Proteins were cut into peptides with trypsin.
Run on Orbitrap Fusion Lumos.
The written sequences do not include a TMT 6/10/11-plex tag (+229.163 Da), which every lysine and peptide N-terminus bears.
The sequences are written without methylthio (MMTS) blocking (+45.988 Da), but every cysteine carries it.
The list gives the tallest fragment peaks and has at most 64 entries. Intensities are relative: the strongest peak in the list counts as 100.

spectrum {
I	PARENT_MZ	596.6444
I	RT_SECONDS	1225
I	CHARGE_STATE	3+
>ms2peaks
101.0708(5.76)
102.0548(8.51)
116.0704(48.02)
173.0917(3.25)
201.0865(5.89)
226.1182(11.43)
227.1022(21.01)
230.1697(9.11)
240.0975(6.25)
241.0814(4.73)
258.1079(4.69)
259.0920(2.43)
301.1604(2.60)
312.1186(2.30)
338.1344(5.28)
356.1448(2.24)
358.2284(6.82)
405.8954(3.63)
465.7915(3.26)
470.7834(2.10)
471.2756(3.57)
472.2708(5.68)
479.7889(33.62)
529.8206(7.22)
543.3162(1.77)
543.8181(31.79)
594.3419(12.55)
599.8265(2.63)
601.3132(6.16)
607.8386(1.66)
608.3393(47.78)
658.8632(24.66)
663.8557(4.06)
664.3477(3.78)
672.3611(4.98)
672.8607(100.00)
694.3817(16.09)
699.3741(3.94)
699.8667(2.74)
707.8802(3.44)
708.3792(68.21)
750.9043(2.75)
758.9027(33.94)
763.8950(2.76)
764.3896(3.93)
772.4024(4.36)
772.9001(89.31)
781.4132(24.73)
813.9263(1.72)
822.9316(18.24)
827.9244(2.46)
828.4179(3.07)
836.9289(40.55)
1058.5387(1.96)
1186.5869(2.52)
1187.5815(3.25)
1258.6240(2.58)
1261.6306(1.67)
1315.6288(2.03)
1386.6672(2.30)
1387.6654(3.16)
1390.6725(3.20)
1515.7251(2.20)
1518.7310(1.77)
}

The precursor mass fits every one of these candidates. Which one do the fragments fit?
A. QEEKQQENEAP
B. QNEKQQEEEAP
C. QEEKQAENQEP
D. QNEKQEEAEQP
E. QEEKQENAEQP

Option D.

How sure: confident
Assigned peaks:
- y1, 116.0704
- b1, 358.2284
- b2, 472.2708
- b3, 601.3132
- b4++, 479.7889
- b5++, 543.8181
- b6++, 608.3393
- b7++, 672.8607
- b8++, 708.3792
- b9++, 772.9001
- b10++, 836.9289
- y2-H2O, 226.1182
- y2-NH3, 227.1022
- y3-NH3, 356.1448
- b4-H2O++, 470.7834
- b4-NH3++, 471.2756
- b6-NH3++, 599.8265
- b7-H2O++, 663.8557
- b7-NH3++, 664.3477
- b8-H2O++, 699.3741
- b8-NH3++, 699.8667
- b9-H2O++, 763.8950
- b9-NH3++, 764.3896
- b10-H2O++, 827.9244
- b10-NH3++, 828.4179
- internal-EA-CO, 173.0917
- internal-EA, 201.0865
- internal-QE-H2O, 240.0975
- internal-EE-H2O, 241.0814
- internal-QE, 258.1079
- internal-EE, 259.0920
- imm Q, 101.0708
- imm E, 102.0548
- cleaved tag, 230.1697